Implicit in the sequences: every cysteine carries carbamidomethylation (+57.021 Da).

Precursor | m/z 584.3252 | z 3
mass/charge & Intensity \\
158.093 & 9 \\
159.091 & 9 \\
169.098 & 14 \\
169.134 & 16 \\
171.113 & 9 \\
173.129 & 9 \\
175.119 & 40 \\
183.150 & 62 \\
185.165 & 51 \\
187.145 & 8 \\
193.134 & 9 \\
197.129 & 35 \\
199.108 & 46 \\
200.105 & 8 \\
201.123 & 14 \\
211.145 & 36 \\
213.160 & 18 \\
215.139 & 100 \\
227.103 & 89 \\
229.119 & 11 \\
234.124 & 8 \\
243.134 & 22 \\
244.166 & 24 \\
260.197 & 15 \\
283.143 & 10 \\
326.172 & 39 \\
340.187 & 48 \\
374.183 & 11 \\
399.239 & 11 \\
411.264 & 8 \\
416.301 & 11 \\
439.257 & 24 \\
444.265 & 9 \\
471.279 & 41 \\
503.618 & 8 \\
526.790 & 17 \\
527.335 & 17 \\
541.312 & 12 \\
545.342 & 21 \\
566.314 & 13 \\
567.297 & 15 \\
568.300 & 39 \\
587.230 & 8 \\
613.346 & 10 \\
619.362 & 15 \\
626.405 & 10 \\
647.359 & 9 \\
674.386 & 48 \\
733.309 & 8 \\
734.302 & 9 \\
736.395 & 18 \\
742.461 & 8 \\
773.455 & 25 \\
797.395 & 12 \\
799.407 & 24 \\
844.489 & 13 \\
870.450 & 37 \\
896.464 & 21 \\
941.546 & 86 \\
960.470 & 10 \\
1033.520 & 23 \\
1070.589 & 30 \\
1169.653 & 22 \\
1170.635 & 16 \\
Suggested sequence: EIPEIVEPAVEELKR
Probability: 0.99
PTMs: none
Molecular formula: C78H131N19O26
Theoretical neutral mass: 1749.9513 Da
Mass error: +1.4 ppm
Explained intensity: 45%
Bonds covered: 12 of 14
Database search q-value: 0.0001
Neutral mass: 1749.954 Da
Annotated peaks: 215.139 (a2); 941.546 (y8); 340.187 (b3); 674.386 (y5); 471.279 (y8(2+)); 175.119 (y1); 326.172 (int(VEP)); 568.300 (int(PEIVE)); 1070.589 (y9); 773.455 (y6); 439.257 (int(PEIV)); 243.134 (b2); 1169.653 (y10); 545.342 (y4); 527.335 (y4-H2O); 526.790 (y9-H2O(2+)); 844.489 (y7); 541.312 (y14(3+)); 416.301 (y3); 158.093 (y1-NH3); 503.618 (y13(3+))

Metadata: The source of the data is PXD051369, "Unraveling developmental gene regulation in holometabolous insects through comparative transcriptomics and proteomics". The sample was sourced from Bombyx mori. Conditions of this sample: material: whole animal; time: egg, freshly laid (white); stage: egg. Digest: trypsin. MS/MS on Orbitrap Exploris 480, fragmentation by HCD.